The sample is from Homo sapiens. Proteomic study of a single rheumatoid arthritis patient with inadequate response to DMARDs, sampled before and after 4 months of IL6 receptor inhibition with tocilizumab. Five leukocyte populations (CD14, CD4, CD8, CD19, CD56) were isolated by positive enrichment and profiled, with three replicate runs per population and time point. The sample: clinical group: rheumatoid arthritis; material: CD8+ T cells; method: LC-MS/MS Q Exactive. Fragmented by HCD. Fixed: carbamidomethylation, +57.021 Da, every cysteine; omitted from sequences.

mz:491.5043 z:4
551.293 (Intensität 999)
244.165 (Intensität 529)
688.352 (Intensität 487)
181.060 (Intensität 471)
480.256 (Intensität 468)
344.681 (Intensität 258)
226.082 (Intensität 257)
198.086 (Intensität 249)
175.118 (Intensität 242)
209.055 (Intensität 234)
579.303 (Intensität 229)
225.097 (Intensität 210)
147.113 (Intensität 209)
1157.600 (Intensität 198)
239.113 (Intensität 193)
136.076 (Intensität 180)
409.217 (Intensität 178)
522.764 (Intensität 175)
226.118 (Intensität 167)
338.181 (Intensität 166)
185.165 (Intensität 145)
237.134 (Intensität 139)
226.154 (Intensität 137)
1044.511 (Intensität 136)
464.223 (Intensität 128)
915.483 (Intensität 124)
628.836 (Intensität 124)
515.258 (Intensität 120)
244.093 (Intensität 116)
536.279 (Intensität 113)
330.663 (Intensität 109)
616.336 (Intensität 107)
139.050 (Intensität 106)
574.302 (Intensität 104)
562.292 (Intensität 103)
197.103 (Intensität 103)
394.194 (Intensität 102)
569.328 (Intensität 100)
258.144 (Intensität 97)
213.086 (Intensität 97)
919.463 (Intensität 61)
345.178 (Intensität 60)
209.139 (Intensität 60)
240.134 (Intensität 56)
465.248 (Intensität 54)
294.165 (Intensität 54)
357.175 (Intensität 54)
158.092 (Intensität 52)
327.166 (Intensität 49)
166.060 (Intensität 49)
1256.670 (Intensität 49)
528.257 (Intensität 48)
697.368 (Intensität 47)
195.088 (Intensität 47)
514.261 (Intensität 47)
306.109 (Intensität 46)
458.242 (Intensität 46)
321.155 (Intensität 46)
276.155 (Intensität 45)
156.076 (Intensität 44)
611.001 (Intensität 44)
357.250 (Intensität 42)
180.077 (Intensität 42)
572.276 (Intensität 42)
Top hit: QNPQTHVIENLHAAAYR with an M+1 precursor
How sure: 0.85
Observed mass: 1961.988 Da (M+1 peak); Order taken from the database: Q1-T5, N10-L11
Annotation: immonium Y (136.076) | y1-NH3 (158.092) | y1 (175.118) | int. HV-CO (209.139) | b2-H2O (225.097) | b2-NH3 (226.082) | int. PQ (226.118) | int. HV (237.134) | int. TH (239.113) | int. EN (244.093) | y2-NH3 (321.155) | int. PQT (327.166) | y2 (338.181) | y6++ (344.681) | int. IEN (357.175) | b7-H2O++ (394.194) | y3 (409.217) | y8++ (458.242) | int. PQTH (464.223) | y12+++ (465.248) | y4 (480.256) | b9-H2O++ (515.258) | y9++ (522.764) | y5 (551.293) | b10-H2O++ (572.276) | y10++ (579.303) | y11++ (628.836) | y6 (688.352) | y12++ (697.368) | y8 (915.483) | y9 (1044.511) | y10 (1157.600) | y11 (1256.670)